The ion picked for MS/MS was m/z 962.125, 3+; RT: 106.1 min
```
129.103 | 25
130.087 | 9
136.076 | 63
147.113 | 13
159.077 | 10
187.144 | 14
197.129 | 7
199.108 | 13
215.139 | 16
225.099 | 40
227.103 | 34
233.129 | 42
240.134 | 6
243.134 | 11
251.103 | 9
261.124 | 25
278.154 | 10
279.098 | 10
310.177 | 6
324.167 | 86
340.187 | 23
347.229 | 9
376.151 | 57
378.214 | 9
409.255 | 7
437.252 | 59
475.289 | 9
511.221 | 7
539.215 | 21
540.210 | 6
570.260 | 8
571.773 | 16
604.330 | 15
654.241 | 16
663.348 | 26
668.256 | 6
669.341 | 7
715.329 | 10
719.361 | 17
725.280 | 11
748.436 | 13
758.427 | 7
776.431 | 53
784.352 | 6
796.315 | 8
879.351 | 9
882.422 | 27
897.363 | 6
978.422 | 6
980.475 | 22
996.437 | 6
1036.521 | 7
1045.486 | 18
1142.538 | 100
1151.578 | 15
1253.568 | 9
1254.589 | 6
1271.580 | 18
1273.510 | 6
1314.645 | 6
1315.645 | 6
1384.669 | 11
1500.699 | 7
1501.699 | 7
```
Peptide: SHVLPELPYDYN[Deamidated]ALEPYYDEQTVK (prob. 95%)
Mods: deamidation on N12
Elemental formula: C133H190N28O44
Monoisotopic mass: 2883.3491 Da
Stretches of unproven order: S1-H2, P5-E6, P8-D10, N12-A13, T22-V23
Fragment assignments:
147.11  y1
347.23  y3
475.29  y4
604.33  y5
719.36  y6
882.42  y7
1045.49  y8
1142.54  y9
571.77  y9^2
1271.58  y10
1384.67  y11
225.10  b2
324.17  b3
437.25  b4
663.35  b6
776.43  b7
1151.58  b10
1314.65  b11
1500.70  b13
129.10  y1-H2O
130.09  y1-NH3
1253.57  y10-H2O
758.43  b7-H2O
409.26  a4
748.44  a7
199.11  internal-PE-CO
215.14  internal-EL-CO
227.10  internal-PE
233.13  internal-PY-CO
243.13  internal-EL
251.10  internal-YD-CO
261.12  internal-PY
279.10  internal-YD
340.19  internal-LPE
376.15  internal-PYD
539.22  internal-PYDY
654.24  internal-PYDYN[Deamidated]
668.26  internal-PYYDE
715.33  internal-PELPYD
725.28  internal-PYDYN[Deamidated]A
796.32  internal-PYYDEQ
136.08  immonium Y
1315.65  b11 iso1
1501.70  b13 iso1

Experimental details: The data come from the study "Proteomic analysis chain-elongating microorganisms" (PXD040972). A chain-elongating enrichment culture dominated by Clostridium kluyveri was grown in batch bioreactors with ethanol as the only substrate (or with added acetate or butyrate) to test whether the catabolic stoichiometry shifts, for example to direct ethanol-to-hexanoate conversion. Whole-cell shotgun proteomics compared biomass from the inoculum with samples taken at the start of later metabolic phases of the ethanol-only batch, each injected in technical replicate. Sample conditions: organism: Clostridium kluyveri-dominated enrichment culture; material: cell pellet; medium: mineral medium. Enzyme: trypsin. For these measurements the instrument was Q Exactive and fragmentation was done by HCD.